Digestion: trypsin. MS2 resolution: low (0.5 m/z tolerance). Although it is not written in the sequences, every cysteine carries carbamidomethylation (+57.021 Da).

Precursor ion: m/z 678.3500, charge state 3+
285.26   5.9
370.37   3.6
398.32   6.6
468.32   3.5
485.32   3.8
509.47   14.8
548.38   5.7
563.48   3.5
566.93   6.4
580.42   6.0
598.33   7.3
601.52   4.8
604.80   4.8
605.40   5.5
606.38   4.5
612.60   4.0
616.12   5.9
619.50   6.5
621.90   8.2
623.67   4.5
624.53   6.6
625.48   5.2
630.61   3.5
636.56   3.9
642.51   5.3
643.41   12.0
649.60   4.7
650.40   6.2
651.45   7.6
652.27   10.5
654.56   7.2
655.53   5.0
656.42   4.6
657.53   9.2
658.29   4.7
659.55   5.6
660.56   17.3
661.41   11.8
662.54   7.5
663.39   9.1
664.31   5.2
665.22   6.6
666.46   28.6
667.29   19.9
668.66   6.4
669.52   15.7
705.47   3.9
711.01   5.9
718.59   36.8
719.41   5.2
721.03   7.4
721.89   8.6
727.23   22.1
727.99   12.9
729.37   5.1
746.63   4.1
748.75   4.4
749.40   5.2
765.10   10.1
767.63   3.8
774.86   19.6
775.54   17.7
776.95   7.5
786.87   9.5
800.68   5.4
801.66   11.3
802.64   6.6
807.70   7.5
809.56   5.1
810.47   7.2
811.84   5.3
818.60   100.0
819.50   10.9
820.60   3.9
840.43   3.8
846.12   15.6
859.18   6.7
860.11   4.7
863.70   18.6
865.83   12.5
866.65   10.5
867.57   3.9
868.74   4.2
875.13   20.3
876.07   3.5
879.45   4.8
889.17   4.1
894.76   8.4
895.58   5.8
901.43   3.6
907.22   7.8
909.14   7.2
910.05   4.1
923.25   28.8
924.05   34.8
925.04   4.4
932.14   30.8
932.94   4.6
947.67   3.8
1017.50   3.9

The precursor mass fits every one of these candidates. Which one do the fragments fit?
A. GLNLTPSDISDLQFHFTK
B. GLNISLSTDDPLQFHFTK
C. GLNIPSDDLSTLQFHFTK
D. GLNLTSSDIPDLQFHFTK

B, peptide GLNISLSTDDPLQFHFTK. The b and y ions that match come to 9 for A, 17 for B, 9 for C and 11 for D.

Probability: 99%
Ions assigned:
1017.50	y8+
718.59	y12++
774.86	y13++
818.60	y14++
875.13	y15++
932.14	y16++
621.90	y16+++
285.26	b3+
398.32	b4+
485.32	b5+
598.33	b6+
901.43	b9+